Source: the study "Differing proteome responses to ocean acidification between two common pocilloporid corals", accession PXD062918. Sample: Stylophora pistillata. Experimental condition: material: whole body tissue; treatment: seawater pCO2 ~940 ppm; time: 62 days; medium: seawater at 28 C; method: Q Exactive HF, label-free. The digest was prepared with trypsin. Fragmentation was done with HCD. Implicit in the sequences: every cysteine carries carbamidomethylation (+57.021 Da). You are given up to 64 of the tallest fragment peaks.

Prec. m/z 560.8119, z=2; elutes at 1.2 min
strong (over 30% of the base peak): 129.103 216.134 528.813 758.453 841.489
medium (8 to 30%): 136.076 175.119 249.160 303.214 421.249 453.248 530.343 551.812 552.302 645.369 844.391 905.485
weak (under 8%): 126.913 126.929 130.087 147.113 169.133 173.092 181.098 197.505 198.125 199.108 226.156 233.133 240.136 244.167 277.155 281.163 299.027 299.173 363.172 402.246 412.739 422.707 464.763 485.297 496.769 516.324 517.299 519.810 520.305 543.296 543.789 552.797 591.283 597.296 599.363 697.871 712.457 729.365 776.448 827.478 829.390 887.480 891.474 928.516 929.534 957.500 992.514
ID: SKM[Oxidation]IDKNLR
Match probability: 0.99
Not ruled out: -
PTMs: oxidation on M3 | Precursor error: +2.0 ppm | Intensity explained: 59% | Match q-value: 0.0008
Annotated peaks:
m/z 175.12: y1
m/z 402.25: y3
m/z 530.34: y4
m/z 645.37: y5
m/z 758.45: y6
m/z 905.49: y7
m/z 453.25: y7++
m/z 517.30: y8++
m/z 216.13: b2
m/z 363.17: b3
m/z 591.28: b5
m/z 841.49: y7-CH4SO
m/z 887.48: y7-H2O
m/z 421.25: y7-CH4SO++
m/z 485.30: y8-CH4SO++
m/z 198.13: b2-H2O
m/z 199.11: b2-NH3
m/z 299.17: b3-CH4SO
m/z 528.81: precursor-CH4SO++
m/z 551.81: precursor-H2O++
m/z 552.30: precursor-NH3++